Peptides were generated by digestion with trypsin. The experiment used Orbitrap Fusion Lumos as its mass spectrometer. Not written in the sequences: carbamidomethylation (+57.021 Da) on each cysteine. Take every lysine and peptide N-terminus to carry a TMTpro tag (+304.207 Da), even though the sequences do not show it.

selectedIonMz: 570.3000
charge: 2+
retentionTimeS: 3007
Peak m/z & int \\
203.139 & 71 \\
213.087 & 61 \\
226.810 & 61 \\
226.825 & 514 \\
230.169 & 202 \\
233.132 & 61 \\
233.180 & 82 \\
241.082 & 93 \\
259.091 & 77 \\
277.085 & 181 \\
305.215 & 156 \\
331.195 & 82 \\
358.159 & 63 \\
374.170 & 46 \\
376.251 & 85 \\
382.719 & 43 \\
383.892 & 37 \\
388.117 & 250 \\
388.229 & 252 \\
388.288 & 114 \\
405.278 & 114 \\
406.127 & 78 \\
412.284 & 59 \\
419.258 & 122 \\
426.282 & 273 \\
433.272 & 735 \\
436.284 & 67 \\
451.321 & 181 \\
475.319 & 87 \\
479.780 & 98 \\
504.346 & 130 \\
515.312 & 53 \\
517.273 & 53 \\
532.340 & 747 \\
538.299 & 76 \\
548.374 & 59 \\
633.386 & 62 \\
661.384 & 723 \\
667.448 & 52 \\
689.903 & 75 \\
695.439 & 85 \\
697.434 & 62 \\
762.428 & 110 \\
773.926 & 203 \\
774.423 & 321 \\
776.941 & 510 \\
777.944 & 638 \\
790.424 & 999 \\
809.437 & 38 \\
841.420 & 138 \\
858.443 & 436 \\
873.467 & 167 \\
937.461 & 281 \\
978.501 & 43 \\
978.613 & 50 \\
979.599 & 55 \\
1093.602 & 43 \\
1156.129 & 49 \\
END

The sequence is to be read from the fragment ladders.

The 2+ precursor at m/z 570.3000 corresponds to a neutral mass of 1138.585 Da.

The b series goes from the N-terminus, and its starting value is a proton (1.007):
b1 433.272: +432.265 = Q with the terminal +304.21
b2 532.340: +99.068 = V
b3 661.384: +129.044 = E
b4 790.424: +129.040 = E
b5 937.461: +147.037 = M(+15.99)
Delta (MH+ - H2O - last b): 184.12 = perhaps A + L/I (order unknown)

Reading, N- to C-terminus: QVEEM[Oxidation]<184.12> (unresolved stretches are given as masses).

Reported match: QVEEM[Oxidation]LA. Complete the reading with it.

Gap 184.12 -> LA (184.121)
The peptide's calculated mass is 1138.586 Da.

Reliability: high, 98%
Ion assignments: 203.139 -> y2, 433.272 -> b1, 532.340 -> b2, 661.384 -> b3, 790.424 -> b4, 937.461 -> b5, 515.312 -> b2-NH3, 873.467 -> b5-CH4SO, 405.278 -> a1, 504.346 -> a2, 633.386 -> a3, 762.428 -> a4, 538.299 -> p-CH4SO(2+), 358.159 -> VEE internal, 388.117 -> EEM[Oxidation]-H2O internal, 406.127 -> EEM[Oxidation] internal, 305.215 -> cleaved tag